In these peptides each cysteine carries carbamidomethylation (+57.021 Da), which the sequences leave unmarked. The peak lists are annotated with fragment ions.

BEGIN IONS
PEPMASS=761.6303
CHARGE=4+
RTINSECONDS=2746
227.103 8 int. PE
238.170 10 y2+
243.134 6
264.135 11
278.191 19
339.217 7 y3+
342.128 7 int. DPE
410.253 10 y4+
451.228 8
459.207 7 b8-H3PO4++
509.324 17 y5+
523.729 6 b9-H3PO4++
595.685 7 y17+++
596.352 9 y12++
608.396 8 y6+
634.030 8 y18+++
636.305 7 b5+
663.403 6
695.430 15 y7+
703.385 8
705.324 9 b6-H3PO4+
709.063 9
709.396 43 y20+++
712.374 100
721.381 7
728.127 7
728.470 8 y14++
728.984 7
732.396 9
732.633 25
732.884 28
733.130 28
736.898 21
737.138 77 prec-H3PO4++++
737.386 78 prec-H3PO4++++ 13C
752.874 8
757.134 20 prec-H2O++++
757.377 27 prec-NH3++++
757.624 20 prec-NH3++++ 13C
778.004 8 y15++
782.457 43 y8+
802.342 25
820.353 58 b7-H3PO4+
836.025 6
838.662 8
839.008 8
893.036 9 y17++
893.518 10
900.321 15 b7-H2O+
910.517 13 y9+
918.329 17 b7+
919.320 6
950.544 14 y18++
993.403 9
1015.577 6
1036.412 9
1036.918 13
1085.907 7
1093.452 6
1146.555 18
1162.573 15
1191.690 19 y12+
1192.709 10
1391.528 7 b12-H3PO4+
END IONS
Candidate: ESR[Label:13C(6)]QES[Phospho]DPEDDDVK[Label:2H(4)]K[Label:2H(4)]PALQSSVVATSK[Label:2H(4)]
ID confidence: 75%
Also possible: ES[Phospho]R[Label:13C(6)]QESDPEDDDVK[Label:2H(4)]K[Label:2H(4)]PALQSSVVATSK[Label:2H(4)], probability 25%
Taxon: Homo sapiens

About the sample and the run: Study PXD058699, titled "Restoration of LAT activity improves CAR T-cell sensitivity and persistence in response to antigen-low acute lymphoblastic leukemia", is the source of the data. Species: Homo sapiens. Digest: trypsin. Data were collected with HCD fragmentation on Q Exactive HF-X.